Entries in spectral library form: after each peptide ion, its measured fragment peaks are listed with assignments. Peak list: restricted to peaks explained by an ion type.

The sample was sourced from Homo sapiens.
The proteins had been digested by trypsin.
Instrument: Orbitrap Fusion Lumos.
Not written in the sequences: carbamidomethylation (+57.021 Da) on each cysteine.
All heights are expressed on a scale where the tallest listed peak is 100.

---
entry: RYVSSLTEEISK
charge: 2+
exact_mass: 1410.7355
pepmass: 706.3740
masses: [129.102,130.086,136.075,147.112,213.087,215.139,216.134,231.096,234.144,241.082,259.091,347.229,360.141,395.217,419.238,458.258,459.739,468.745,476.272,524.263,533.261,593.304,605.304,688.352,697.369,697.868,789.420,807.426,908.487,919.452,936.477,1037.524,1047.499,1048.493,1065.518,1150.606,1178.603,1237.638,1247.620,1248.622,1265.630]
heights: [26,9,3,21,3,3,14,4,54,3,6,15,3,9,4,3,10,3,6,3,4,8,3,5,9,15,10,20,7,5,39,21,5,9,100,20,31,6,3,5,12]
assignment: ["y1-H2O","y1-NH3","imm(Y)","y1","internal TE-H2O","internal LT","y2-H2O","internal TE","y2","internal EE-H2O","internal EE","y3","internal TEE","b7-H2O++","b3","y4-H2O","b8-H2O++","b8++","y4","b9-H2O++","b9++","b5","y5","y6-H2O","prec-H2O++","prec-NH3++","b7-H2O","b7","a8","b8-NH3","b8","a9","b9-H2O","b9-NH3","b9","a10","b10","y11-H2O","b11-H2O","b11-NH3","b11"]
ID confidence: firm, 99%